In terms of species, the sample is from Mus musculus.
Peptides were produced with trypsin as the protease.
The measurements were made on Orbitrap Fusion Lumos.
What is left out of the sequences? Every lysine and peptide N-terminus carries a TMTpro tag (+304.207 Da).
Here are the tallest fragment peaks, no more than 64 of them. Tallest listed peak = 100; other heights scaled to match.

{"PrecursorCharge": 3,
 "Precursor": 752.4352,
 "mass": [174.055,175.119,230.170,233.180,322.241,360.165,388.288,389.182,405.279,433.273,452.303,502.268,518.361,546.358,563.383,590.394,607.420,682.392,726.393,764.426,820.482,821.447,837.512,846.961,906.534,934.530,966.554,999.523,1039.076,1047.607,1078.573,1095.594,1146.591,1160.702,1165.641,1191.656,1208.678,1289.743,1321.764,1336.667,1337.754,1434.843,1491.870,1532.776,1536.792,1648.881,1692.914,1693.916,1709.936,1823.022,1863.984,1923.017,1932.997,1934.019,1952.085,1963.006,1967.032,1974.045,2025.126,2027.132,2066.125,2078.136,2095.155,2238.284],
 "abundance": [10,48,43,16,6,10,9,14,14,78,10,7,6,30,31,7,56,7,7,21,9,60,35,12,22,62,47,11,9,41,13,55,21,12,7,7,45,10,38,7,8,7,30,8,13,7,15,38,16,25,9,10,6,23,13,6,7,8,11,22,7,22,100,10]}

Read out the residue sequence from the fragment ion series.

Precursor: m/z 752.4352; charge: 3+; neutral mass: 2254.284 Da.

With water plus a proton (19.018) as the starting point, the y ladder from the C-terminus reads:
y1 175.119: +156.101 = R
y2 607.420: +432.301 = K(+304.21)
y4 837.512: +230.092 = a gap (could be E + T, or M + V, in either order)
y5 966.554: +129.042 = E
y6 1095.594: +129.040 = E
y7 1208.678: +113.084 = L/I
y8 1321.764: +113.086 = L/I
y9 1434.843: +113.079 = L/I
y10 1491.870: +57.027 = G
y? 1709.936: +218.066 = a gap (could be A + M(+15.99), or M + S, in either order)
y? 1823.022: +113.086 = L/I
Going from the last y ion to the whole peptide (MH+): 432.27 = Q with the terminal +304.21

b series, N-terminal residue first, counted from a proton (1.007):
b1 433.273: +432.266 = Q with the terminal +304.21
b2 546.358: +113.085 = L/I
b? 764.426: +218.068 = a gap (could be A + M(+15.99), or M + S, in either order)
b? 821.447: +57.021 = G
b? 934.530: +113.083 = L/I
b? 1047.607: +113.077 = L/I
b? 1160.702: +113.095 = L/I
b? 1289.743: +129.041 = E
b? 1648.881: +359.138 = residues left unassigned
The last b ion falls 588.40 short of MH+ minus water, which corresponds to a gap (could be K(+304.21) + R, in either order)

What the steps support is QL[gap 218.068]GLLLEE[gap 230.092]KR; they leave the rest open. L stands for leucine or isoleucine, which have the same mass.

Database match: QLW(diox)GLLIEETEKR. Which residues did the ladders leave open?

W(diox) weighs 218.069, for the gap of 218.068.
TE weighs 230.090, for the gap of 230.092.
Peptide mass: 2254.282 Da (calculated).

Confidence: very likely, 90%
Peak identities:
  433.273 b1+
  934.530 b5+
  821.447 b4+
  607.420 y2+
  1095.594 y6+
  175.119 y1+
  966.554 y5+
  1208.678 y7+
  1047.607 b6+
  1321.764 y8+
  837.512 y4+
  546.358 b2+
  1491.870 y10+
  1823.022 y12+
  906.534 a5+
  764.426 b3+
  1709.936 y11+
  1692.914 y11-NH3+
  389.182 internal LW(diox)G
  405.279 a1+
  1078.573 y6-NH3+
  1160.702 b7+
  846.961 y11-NH3++
  1289.743 b8+
  820.482 y4-NH3+
  1648.881 b11+
  590.394 y2-NH3+
  1434.843 y9+
  502.268 internal LW(diox)GL
  1191.656 y7-NH3+
  518.361 a2+